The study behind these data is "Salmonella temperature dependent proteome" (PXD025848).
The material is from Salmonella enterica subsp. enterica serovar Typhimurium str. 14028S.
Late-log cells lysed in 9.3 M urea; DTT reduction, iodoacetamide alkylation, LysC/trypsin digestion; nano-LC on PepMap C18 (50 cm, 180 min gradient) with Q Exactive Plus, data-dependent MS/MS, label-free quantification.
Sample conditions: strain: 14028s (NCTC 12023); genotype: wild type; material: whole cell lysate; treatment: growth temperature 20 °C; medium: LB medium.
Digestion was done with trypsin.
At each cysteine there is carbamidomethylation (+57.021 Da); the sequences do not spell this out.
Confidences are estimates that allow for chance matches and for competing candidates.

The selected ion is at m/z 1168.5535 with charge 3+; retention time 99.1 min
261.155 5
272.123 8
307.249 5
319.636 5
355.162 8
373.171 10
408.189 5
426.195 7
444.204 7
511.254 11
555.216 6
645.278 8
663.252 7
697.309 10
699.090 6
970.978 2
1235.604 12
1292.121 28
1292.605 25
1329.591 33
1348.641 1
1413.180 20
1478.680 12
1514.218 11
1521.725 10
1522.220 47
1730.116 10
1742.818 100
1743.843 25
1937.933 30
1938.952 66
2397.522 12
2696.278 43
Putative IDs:
- STTTASMQINLNSTDPVPSKTPFSVSDADSYNK | highly likely
Molecular formula: C148H235N39O57S; Precursor mass error: -0.7 ppm; Precursor neutral mass: 3502.639 Da; Order not shown by the fragments: S1-A5, S6-Q8, N10-D15, P16-V17, P18-T21, P22-D27, A28-D29, S30-Y31, N32-K33
Peak assignments: y2+ at 261.155; y4+ at 511.254; y6+ at 697.309; y12+ at 1329.591; y16+ at 1742.818; y18+ at 1938.952; y24++ at 1292.121; y25+ at 2696.278; y25++ at 1348.641; y28++ at 1521.725; b3-H2O+ at 272.123; b4-H2O+ at 373.171; b5-H2O+ at 444.204; b17-H2O+ at 1743.843